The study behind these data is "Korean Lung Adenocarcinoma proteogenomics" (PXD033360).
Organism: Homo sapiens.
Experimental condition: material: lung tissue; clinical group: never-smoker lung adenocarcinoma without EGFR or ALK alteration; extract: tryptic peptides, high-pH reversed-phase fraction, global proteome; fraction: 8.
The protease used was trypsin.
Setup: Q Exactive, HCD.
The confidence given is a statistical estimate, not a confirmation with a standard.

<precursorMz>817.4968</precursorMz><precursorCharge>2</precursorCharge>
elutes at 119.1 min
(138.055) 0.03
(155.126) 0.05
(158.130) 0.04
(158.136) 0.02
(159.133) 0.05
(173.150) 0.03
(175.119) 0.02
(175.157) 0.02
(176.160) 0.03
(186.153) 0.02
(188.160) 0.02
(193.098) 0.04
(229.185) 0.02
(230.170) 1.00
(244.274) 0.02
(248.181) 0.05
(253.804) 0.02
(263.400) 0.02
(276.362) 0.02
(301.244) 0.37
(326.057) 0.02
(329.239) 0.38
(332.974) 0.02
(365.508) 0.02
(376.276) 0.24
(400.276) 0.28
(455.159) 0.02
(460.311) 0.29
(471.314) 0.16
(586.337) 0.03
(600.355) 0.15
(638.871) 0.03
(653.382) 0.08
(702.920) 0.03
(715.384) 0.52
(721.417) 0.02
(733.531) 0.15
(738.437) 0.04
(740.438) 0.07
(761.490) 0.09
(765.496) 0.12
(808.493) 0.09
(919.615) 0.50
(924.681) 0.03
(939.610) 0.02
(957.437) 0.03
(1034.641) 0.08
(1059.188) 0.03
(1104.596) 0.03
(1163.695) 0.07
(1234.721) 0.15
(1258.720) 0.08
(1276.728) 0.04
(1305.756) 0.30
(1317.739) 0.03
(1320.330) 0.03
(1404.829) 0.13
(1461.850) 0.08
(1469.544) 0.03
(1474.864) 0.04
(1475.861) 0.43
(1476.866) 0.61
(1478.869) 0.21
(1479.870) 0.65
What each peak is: 376.276: y1 +K[TMT6plex], 733.531: y2 +K[TMT6plex], 919.615: y3 +W, 1034.641: y4 +D, 1234.721: y6 +AE, 1305.756: y7 +A, 653.382: y7^2+, 329.239: b1 +[TMT6plex]-V, 400.276: b2 +A, 471.314: b3 +A, 600.355: b4 +E, 715.384: b5 +D, 1258.720: b7 +WK[TMT6plex], 301.244: a1, 808.493: precursor-H2O^2+, 230.170: whole tag
Possible sequences:
- [TMT6plex]-VAAEDWK[TMT6plex]K[TMT6plex]: 0.99
Modified residues: a TMT 6/10/11-plex tag on the N-terminus, a TMT 6/10/11-plex tag on K7 and a TMT 6/10/11-plex tag on K8
Chemical formula: C67[13C]12H127N14[15N]3O19
Precursor error: -1.1 ppm
Share of listed intensity explained: 55%
Measured neutral mass: 1632.979 Da
Residues whose order the peaks leave open: none